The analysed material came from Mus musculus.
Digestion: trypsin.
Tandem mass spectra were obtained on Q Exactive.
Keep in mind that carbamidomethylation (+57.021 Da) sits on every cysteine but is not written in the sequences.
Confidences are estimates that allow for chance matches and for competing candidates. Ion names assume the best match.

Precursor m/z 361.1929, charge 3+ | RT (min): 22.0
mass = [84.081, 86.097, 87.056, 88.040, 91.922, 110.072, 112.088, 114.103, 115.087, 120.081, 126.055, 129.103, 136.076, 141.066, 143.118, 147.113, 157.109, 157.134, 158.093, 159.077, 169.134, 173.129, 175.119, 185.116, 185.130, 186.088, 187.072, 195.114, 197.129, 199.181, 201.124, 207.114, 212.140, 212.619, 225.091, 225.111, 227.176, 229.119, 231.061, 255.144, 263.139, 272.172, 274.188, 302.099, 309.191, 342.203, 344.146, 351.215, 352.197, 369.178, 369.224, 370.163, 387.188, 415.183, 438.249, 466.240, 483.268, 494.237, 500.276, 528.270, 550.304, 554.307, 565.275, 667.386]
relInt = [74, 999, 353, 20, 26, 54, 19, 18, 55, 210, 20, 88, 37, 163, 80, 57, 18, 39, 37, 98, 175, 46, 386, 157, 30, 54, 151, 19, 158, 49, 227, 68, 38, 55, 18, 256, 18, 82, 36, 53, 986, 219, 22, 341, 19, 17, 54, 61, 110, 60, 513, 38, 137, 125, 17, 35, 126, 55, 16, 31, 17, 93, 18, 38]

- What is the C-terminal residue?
  The residue is arginine (R).

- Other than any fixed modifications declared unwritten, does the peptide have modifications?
  No modification to report.

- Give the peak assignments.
  175.12 y1 +R, 272.17 y2 +P, 369.22 y3 +P, 185.12 y3^2+, 483.27 y4 +N, 554.31 y5 +A, 667.39 y6 +L, 187.07 b2 +AD, 302.10 b3 +D, 415.18 b4 +I, 528.27 b5 +L, 157.11 y1-H2O, 158.09 y1-NH3, 255.14 y2-NH3, 351.22 y3-H2O, 352.20 y3-NH3, 466.24 y4-NH3, 159.08 a2, 387.19 a4, 500.28 a5, 157.13 internal-LA-CO, 185.13 internal-LA, 186.09 internal-AN, 195.11 internal-PP, 199.18 internal-IL-CO, 201.12 internal-DI-CO, 227.18 internal-IL, 229.12 internal-DI, 231.06 internal-DD, 342.20 internal-DIL, 344.15 internal-DDI, 86.10 Imm-L/I, 87.06 Imm-N, 88.04 Imm-D, 112.09 Imm-R-NH3

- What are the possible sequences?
  ADDILANPPR
Confidence: confident, 99%
Lower-ranked matches: none in contention

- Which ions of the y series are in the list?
  y1, y2, y3, y4, y5 and y6.

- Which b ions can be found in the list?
  b2, b3, b4 and b5.